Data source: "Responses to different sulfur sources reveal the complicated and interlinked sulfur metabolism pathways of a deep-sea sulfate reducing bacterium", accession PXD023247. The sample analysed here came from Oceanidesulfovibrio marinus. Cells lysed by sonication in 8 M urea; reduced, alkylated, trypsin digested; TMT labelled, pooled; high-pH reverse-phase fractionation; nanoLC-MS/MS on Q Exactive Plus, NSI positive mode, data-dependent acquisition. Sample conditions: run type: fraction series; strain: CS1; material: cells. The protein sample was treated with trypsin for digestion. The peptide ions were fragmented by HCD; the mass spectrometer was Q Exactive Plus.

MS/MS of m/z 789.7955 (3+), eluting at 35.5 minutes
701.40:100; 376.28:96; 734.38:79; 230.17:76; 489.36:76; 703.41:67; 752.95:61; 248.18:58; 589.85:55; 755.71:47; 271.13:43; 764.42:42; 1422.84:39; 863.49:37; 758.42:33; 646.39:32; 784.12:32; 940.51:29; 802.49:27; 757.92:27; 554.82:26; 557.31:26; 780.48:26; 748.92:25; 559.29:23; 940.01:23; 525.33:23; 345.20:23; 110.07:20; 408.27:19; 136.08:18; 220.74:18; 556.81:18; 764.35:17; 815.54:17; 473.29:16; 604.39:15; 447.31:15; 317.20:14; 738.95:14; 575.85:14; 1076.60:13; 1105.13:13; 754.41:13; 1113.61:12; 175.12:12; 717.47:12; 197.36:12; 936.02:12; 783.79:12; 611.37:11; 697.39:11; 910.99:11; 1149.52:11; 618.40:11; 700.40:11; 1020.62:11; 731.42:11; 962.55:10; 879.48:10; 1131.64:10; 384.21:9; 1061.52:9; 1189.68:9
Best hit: (+229.16)-DLK(+229.16)PHELNVVC(+57.02)DIK(+229.16)
Est. probability: 99%
Alternatives: nothing close
Chemical formula: C97[13C]12H182N23[15N]3O29S
Error: +2.0 ppm
Share of listed intensity explained: 48%
Bond coverage: 11 of 13
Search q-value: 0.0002
Observed mass: 2366.365 Da
Matched peaks: {"y1": 376.28, "y2": 489.36, "y3": 604.39, "y4": 764.42, "y5": 863.49, "y6": 962.55, "y7": 1076.60, "y8": 1189.68, "b1": 345.20, "b3": 815.54, "b3²⁺": 408.27, "b5²⁺": 525.33, "b6²⁺": 589.85, "b7²⁺": 646.39, "b8²⁺": 703.41, "b9²⁺": 752.95, "b10²⁺": 802.49, "b12²⁺": 940.01, "a1": 317.20, "precursor-H2O³⁺": 783.79, "precursor-NH3³⁺": 784.12, "Imm-H": 110.07, "tag ion": 230.17, "b12²⁺ M+1": 940.51}